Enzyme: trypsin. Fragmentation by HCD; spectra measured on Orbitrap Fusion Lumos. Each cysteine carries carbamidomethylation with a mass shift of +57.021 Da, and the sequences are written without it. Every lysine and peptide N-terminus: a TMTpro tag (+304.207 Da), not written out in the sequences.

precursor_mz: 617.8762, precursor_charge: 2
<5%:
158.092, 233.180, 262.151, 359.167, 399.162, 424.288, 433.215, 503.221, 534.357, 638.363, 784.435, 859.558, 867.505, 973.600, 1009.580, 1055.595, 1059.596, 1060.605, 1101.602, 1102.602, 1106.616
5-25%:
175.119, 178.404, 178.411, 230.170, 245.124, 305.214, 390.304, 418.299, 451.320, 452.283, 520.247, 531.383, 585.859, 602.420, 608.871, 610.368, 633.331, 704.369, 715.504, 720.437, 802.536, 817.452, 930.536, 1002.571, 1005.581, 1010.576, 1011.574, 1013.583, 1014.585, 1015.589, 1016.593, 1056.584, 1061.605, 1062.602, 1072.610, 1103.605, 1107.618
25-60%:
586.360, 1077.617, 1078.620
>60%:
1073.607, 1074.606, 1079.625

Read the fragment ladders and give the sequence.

The precursor, m/z 617.8762 with charge state 2+, has neutral mass 1233.738 Da.

y fragments, read from the C-terminus, starting with one water and one proton (19.018):
y1 175.119: +156.101 = R
y2 262.151: +87.032 = S
y4 433.215: +171.064 = perhaps G + N (order unknown)
y5 520.247: +87.032 = S
y6 633.331: +113.084 = L/I
y7 704.369: +71.038 = A
y8 817.452: +113.083 = L/I
Delta mass, final y ion to intact peptide (MH+): 417.29 = L/I with the terminal +304.21

Beginning at a proton (1.007), read the b ions from the N-terminus:
b1 418.299: +417.292 = L/I with the terminal +304.21
b2 531.383: +113.084 = L/I
b3 602.420: +71.037 = A
b4 715.504: +113.084 = L/I
b5 802.536: +87.032 = S
b6 859.558: +57.022 = G
b7 973.600: +114.042 = N
From the last b ion to the whole peptide (MH+, less water): 243.13 = perhaps R + S (order unknown)

The spectrum matches LLALSGNSR, whose calculated mass is 1233.737 Da. The mass differences alone cannot distinguish L from I.

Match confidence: secure
Peak assignments: 817.452 (y8); 418.299 (b1); 602.420 (b3); 715.504 (b4); 531.383 (b2); 704.369 (y7); 608.871 (p-H2O^2); 175.119 (y1); 305.214 (tag ion); 390.304 (a1); 802.536 (b5); 633.331 (y6); 520.247 (y5); 245.124 (y2-NH3); 973.600 (b7); 859.558 (b6); 359.167 (y3-NH3); 158.092 (y1-NH3); 433.215 (y4); 262.151 (y2); 503.221 (y5-NH3)